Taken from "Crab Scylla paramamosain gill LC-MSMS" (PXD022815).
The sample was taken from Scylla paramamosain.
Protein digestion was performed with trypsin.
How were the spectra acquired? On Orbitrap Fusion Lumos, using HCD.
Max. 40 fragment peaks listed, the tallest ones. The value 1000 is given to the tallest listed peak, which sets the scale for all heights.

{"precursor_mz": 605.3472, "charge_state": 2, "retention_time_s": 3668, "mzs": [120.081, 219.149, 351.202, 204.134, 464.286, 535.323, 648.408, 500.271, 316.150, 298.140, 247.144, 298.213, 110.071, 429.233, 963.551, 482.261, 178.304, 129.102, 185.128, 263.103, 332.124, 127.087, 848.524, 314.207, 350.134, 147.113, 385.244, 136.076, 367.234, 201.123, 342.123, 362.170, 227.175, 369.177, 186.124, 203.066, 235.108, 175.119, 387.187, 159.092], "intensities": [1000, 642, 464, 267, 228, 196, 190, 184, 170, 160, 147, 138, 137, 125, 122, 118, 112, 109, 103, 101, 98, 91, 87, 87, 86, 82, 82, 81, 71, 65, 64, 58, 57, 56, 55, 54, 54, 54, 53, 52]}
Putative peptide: VFDSILALFGK
Confidence in the match: 0.99
Mods: none; Elemental formula: C59H92N12O15; Precursor mass error: -0.5 ppm; Backbone bonds with an ion: 8 of 10; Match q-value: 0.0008; Observed mass: 1208.680 Da; Cleavage: one end was not made by the enzyme
Peak annotations: {"120.081": "immonium F", "129.102": "y1-18", "147.113": "y1", "185.128": "int LA", "186.124": "y2-18", "201.123": "int SI", "203.066": "int DS", "204.134": "y2", "219.149": "a2", "227.175": "int IL", "235.108": "int FD-28", "247.144": "b2", "263.103": "int FD", "298.140": "int DSI-18", "298.213": "int ILA", "314.207": "int SIL", "316.150": "int DSI", "332.124": "int FDS-18", "350.134": "int FDS", "351.202": "y3", "362.170": "b3", "385.244": "int SILA", "429.233": "int DSIL", "464.286": "y4", "535.323": "y5", "648.408": "y6", "848.524": "y8", "963.551": "y9"}